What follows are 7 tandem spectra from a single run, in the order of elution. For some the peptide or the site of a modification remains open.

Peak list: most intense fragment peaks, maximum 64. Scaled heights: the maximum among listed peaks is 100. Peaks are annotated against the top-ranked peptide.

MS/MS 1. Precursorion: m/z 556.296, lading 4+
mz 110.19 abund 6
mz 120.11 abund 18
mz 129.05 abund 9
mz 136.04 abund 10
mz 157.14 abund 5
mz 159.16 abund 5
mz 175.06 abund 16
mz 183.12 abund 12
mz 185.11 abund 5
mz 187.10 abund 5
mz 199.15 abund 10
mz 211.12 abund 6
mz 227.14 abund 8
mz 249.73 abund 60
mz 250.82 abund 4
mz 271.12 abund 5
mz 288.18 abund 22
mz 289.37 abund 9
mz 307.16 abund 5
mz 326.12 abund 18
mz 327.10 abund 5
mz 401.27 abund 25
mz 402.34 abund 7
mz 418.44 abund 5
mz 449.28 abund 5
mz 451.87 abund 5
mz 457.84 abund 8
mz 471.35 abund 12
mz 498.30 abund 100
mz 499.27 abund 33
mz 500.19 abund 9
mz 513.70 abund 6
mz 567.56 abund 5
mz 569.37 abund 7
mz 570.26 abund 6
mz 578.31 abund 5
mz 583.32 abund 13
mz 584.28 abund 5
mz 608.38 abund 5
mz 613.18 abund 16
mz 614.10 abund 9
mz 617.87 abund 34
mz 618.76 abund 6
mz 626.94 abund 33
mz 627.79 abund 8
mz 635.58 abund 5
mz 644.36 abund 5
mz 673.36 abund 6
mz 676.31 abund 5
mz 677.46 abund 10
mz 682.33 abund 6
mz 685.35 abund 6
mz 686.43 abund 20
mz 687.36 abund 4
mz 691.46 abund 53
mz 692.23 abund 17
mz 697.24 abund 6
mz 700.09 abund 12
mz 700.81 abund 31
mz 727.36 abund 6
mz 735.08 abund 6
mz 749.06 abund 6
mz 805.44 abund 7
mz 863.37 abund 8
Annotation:
* 175.06 = y1
* 288.18 = y2
* 401.27 = y3
* 498.30 = y4
* 249.73 = y4^2
* 307.16 = y5^2
* 227.14 = b2
* 608.38 = b5
* 583.32 = b10^2
* 626.94 = b11^2
* 700.81 = b12^2
* 271.12 = y2-NH3
* 617.87 = b11-H2O^2
* 691.46 = b12-H2O^2
* 199.15 = a2
* 110.19 = immonium H
* 120.11 = immonium F
* 136.04 = immonium Y
* 402.34 = y3 isotope
* 499.27 = y4 isotope
Best hit: LLEHN(+0.98)GVTYHSFPLDPIIR, probability 0.95
Share of listed intensity explained: 60%
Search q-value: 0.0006

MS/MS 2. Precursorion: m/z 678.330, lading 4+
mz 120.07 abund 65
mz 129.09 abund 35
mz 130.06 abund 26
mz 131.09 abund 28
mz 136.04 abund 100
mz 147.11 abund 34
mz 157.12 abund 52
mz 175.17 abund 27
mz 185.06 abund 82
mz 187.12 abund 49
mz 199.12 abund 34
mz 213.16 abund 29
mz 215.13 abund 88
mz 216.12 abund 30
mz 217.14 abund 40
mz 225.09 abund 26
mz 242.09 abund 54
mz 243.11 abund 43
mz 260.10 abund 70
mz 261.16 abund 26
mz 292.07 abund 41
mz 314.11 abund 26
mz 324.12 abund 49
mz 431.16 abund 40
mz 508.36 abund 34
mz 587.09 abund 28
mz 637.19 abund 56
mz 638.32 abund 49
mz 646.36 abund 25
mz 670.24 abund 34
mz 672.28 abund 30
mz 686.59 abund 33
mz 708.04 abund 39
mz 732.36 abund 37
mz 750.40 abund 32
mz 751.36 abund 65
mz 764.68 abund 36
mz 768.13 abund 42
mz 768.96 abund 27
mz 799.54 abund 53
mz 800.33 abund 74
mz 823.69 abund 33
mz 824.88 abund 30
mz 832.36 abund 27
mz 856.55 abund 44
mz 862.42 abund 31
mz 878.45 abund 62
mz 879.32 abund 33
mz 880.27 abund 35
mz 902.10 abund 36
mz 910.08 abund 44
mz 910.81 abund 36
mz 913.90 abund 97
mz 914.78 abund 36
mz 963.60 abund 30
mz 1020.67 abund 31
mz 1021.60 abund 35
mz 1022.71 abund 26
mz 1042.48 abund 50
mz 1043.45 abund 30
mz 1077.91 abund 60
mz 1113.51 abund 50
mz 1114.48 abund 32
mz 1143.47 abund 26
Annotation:
* 147.11 = y1
* 260.10 = y2
* 131.09 = y2^2
* 832.36 = y14^2
* 913.90 = y15^2
* 963.60 = y16^2
* 1077.91 = y18^2
* 1143.47 = y19^2
* 185.06 = b2
* 129.09 = y1-H2O
* 157.12 = a2
* 670.24 = b11^2 or b6
* 136.04 = immonium Y
Best hit: LAIQMLDVYQYMHSN(+0.98)GYVHADLK, probability 0.80 / something else, probability 0.20

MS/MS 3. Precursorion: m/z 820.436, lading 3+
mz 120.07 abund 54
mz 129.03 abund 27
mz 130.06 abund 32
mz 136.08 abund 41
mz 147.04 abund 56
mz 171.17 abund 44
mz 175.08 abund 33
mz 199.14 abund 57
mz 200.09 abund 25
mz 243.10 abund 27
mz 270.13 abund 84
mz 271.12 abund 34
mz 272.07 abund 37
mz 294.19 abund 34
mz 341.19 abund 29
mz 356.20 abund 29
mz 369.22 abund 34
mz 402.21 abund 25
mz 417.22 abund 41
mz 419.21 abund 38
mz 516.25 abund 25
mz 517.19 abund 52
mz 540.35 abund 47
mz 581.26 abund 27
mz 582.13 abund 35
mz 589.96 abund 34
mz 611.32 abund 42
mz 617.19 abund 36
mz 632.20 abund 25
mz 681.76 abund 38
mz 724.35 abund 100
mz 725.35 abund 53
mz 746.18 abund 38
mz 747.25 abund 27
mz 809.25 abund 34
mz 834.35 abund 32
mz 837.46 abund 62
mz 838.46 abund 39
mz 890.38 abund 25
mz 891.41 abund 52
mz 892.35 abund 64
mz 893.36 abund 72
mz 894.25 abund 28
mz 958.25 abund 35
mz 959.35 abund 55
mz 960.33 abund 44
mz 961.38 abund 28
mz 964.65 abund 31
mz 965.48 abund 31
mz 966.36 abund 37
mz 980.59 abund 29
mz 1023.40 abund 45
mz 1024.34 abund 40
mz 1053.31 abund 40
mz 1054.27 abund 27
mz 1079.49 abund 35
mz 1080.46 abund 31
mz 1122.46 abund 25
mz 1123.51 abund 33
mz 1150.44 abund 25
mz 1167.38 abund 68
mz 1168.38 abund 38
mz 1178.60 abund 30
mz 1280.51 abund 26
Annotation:
* 175.08 = y1
* 402.21 = y3
* 517.19 = y4
* 632.20 = y5
* 746.18 = y6
* 893.36 = y7
* 1053.31 = y8
* 1167.38 = y9
* 1280.51 = y10
* 270.13 = b2
* 611.32 = b5
* 724.35 = b6
* 837.46 = b7
* 419.21 = b7^2
* 1079.49 = b9
* 540.35 = b9^2
* 1178.60 = b10
* 589.96 = b10^2
* 1150.44 = y9-NH3
* 581.26 = b10-NH3^2 or b10-H2O^2
* 120.07 = immonium F
* 725.35 = b6 isotope
* 838.46 = b7 isotope
* 894.25 = y7 isotope
* 1054.27 = y8 isotope
* 1080.46 = b9 isotope
* 1168.38 = y9 isotope
Best hit: IREVLIIQNVLNC(+57.02)FNDDQVR as its M+1 isotope, probability 0.99
Share of listed intensity explained: 47%
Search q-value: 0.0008

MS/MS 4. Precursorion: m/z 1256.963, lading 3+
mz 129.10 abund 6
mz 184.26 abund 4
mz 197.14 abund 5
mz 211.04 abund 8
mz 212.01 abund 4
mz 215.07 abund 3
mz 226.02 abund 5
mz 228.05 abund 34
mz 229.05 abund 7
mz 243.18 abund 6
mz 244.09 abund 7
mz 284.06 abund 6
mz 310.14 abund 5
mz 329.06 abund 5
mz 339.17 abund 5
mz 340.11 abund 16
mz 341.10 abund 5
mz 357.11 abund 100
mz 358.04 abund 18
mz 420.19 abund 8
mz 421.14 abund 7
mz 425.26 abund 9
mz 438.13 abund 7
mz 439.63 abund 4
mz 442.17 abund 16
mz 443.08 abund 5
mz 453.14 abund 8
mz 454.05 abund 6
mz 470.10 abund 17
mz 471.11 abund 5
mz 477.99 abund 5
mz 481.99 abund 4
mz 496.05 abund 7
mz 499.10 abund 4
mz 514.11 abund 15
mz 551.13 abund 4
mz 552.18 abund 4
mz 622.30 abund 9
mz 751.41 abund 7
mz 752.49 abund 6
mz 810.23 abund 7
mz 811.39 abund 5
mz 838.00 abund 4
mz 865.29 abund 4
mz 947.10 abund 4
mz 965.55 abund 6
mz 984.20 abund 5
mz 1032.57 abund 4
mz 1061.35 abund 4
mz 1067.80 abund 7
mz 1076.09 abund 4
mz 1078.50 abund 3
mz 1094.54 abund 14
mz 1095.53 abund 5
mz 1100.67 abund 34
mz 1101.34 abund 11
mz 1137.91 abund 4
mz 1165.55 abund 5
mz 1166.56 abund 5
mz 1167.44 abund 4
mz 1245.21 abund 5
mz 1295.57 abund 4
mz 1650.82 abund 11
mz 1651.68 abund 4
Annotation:
* 310.14 = y2
* 438.13 = y3
* 551.13 = y4
* 622.30 = y5
* 751.41 = y6
* 965.55 = y8
* 1094.54 = y9
* 1165.55 = y10
* 1076.09 = y18^2
* 1245.21 = y21^2
* 1100.67 = y29^3
* 228.05 = b2
* 357.11 = b3
* 470.10 = b4
* 129.10 = y1-H2O
* 420.19 = y3-H2O
* 211.04 = b2-NH3
* 339.17 = b3-H2O
* 340.11 = b3-NH3
* 453.14 = b4-NH3
* 329.06 = a3
* 442.17 = a4
* 358.04 = b3 isotope
* 471.11 = b4 isotope
* 1095.53 = y9 isotope
Best hit: LNEIPGETEPQAPLKELNEEELEAETLEALQYK as its M+1 isotope, probability 0.85 / something else, probability 0.15
Share of listed intensity explained: 62%
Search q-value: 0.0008

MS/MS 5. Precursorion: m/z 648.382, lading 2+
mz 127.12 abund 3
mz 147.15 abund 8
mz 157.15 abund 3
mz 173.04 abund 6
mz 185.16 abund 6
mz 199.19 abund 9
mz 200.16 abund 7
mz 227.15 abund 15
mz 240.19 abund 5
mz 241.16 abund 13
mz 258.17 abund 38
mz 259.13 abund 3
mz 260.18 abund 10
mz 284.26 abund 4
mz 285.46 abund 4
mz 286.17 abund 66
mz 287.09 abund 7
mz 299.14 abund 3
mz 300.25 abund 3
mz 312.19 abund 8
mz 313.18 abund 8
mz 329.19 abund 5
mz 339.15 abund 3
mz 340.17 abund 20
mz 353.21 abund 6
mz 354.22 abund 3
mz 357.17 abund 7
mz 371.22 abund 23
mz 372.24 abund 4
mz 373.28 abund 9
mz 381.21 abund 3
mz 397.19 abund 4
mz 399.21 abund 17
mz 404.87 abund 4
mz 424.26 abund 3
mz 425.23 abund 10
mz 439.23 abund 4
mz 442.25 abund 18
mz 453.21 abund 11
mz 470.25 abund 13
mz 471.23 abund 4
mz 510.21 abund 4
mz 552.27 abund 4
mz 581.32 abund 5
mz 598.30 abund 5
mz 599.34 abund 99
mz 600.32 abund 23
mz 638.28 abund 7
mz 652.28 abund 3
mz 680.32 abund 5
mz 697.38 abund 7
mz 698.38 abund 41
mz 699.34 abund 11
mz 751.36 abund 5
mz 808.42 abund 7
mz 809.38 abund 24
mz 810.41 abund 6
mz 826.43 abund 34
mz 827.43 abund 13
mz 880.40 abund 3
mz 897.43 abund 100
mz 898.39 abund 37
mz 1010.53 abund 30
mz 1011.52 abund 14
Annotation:
* 147.15 = y1
* 260.18 = y2
* 373.28 = y3
* 599.34 = y5
* 698.38 = y6
* 826.43 = y7
* 897.43 = y8
* 1010.53 = y9
* 173.04 = b2
* 286.17 = b3
* 399.21 = b4
* 470.25 = b5
* 598.30 = b6
* 697.38 = b7
* 808.42 = y7-H2O
* 809.38 = y7-NH3
* 880.40 = y8-NH3
* 381.21 = b4-H2O
* 453.21 = b5-NH3
* 258.17 = a3
* 371.22 = a4
* 442.25 = a5
* 471.23 = b5 isotope
* 600.32 = y5 isotope
* 699.34 = y6 isotope
* 810.41 = y7-NH3 isotope
* 827.43 = y7 isotope
* 898.39 = y8 isotope
* 1011.52 = y9 isotope
Best hit: N(+0.98)GLLAQVPEILK, probability 0.98
Share of listed intensity explained: 77%
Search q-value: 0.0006

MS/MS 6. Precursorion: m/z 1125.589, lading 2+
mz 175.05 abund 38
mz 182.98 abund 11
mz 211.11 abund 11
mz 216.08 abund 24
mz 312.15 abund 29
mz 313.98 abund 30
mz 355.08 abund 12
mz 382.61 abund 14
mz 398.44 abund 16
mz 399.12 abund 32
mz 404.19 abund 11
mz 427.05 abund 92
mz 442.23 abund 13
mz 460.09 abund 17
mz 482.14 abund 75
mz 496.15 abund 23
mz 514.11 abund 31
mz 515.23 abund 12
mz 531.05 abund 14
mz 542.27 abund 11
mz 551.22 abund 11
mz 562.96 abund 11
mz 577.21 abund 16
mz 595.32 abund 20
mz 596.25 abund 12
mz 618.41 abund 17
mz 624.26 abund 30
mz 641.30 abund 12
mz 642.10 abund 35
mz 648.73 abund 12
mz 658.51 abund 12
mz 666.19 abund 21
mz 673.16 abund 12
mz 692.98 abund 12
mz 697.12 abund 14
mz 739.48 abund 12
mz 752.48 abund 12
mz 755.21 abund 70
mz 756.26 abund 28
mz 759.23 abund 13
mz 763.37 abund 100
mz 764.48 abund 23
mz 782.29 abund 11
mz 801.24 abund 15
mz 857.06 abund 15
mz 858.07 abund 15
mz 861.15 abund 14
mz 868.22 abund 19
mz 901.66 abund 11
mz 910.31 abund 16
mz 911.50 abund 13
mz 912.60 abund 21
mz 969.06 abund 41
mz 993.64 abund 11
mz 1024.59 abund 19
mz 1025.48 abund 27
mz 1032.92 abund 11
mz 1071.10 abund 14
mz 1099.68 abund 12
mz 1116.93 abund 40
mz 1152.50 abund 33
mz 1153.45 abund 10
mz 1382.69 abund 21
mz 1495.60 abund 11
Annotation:
* 175.05 = y1
* 312.15 = y2
* 482.14 = y4
* 595.32 = y5
* 666.19 = y6
* 763.37 = y7
* 910.31 = y8
* 1024.59 = y9
* 1152.50 = y10
* 641.30 = y11^2
* 1382.69 = y12
* 1495.60 = y13
* 912.60 = y16^2
* 969.06 = y17^2
* 313.98 = b3
* 427.05 = b4
* 514.11 = b5
* 642.10 = b6
* 755.21 = b7
* 868.22 = b8
* 496.15 = b5-H2O
* 624.26 = b6-H2O
* 399.12 = a4
* 577.21 = y5-H2O or y10^2
* 1116.93 = precursor-H2O^2
* 515.23 = b5 isotope
* 756.26 = b7 isotope
* 764.48 = y7 isotope
* 1153.45 = y10 isotope
Best hit: C(+39.99)VALSQLLTEQNFPAIGIHR, probability 0.70 / something else, probability 0.30

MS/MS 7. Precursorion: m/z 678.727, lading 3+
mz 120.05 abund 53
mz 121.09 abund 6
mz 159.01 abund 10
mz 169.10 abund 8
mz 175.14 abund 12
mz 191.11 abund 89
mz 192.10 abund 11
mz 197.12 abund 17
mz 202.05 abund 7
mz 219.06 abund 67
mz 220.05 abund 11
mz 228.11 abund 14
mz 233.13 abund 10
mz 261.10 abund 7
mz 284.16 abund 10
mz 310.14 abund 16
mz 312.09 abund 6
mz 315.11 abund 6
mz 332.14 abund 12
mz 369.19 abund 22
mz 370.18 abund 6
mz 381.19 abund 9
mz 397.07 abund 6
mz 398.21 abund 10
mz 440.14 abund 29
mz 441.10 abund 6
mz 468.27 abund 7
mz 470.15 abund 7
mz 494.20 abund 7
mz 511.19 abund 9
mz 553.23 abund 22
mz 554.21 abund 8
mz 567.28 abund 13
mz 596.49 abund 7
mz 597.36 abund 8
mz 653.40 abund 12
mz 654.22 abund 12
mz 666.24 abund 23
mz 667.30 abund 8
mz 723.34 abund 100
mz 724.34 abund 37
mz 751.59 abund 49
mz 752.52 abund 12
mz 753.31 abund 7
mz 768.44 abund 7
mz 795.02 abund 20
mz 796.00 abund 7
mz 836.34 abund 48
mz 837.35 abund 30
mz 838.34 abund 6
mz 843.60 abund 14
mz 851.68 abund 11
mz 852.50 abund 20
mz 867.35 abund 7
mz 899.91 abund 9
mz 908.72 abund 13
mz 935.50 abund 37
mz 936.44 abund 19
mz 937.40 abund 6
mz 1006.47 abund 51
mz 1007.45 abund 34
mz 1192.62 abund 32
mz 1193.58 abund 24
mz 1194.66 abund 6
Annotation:
* 175.14 = y1
* 312.09 = y2
* 369.19 = y3
* 440.14 = y4
* 553.23 = y5
* 666.24 = y6
* 723.34 = y7
* 836.34 = y8
* 935.50 = y9
* 468.27 = y9^2
* 1006.47 = y10
* 1192.62 = y11
* 398.21 = y11^3
* 653.40 = y12^2
* 751.59 = y14^2
* 795.02 = y15^2
* 908.72 = y17^2
* 219.06 = b2
* 332.14 = b3
* 202.05 = b2-NH3
* 191.11 = a2
* 899.91 = y17-NH3^2 or y17-H2O^2
* 120.05 = immonium F
* 159.01 = immonium W
* 370.18 = y3 isotope
* 441.10 = y4 isotope
* 554.21 = y5 isotope
* 667.30 = y6 isotope
* 724.34 = y7 isotope
* 837.35 = y8 isotope
* 936.44 = y9 isotope
* 1007.45 = y10 isotope
* 1193.58 = y11 isotope
Best hit: AFINSPVLWAVLGLIAGHR, probability 0.99
Share of listed intensity explained: 75%

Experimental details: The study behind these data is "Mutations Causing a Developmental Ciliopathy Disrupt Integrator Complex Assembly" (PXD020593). Species in the dataset: Drosophila melanogaster and Homo sapiens. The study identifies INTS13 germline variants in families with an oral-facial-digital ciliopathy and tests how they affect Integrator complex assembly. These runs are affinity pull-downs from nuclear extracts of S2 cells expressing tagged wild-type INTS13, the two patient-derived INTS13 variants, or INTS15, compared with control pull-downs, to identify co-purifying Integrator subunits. Proteins were proteolysed with trypsin. Note that the instrument was Orbitrap Fusion. MS2 resolution: low (0.5 m/z tolerance).